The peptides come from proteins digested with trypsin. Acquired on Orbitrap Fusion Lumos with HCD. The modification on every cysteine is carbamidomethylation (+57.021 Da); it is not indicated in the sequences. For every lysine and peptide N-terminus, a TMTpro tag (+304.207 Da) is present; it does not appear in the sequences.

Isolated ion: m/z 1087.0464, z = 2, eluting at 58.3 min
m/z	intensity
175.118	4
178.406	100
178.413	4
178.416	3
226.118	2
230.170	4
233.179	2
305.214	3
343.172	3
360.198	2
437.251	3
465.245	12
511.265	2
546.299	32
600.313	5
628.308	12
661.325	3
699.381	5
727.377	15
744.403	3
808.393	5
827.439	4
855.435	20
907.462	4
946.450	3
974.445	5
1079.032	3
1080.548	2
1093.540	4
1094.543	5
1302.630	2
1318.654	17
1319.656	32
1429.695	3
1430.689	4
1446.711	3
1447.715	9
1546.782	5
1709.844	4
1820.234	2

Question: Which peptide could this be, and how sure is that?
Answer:
#1 CYVQPQWVFDSVNAR	very strong, 99%

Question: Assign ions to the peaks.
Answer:
* 546.299 = y5
* 855.435 = b4
* 1318.654 = y11
* 727.377 = b3
* 465.245 = b1
* 628.308 = b2
* 600.313 = a2
* 699.381 = a3
* 808.393 = y7
* 827.439 = a4
* 175.118 = y1
* 907.462 = y8
* 1093.540 = y9
* 1430.689 = y12-NH3 iso1
* 437.251 = a1
* 1446.711 = y12
* 1429.695 = y12-NH3
* 661.325 = y6
* 305.214 = intact tag
* 343.172 = y3-NH3
* 1080.548 = b6
* 226.118 = int QP
* 511.265 = int PQWV
* 360.198 = y3

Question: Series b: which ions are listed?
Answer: b1, b2, b3, b4 and b6.

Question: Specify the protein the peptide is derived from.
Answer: Pescadillo homolog (PES1, O00541), residues 391 to 405.

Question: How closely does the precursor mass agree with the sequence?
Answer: From the calculated m/z, 1087.0446, an error of +1.6 ppm follows.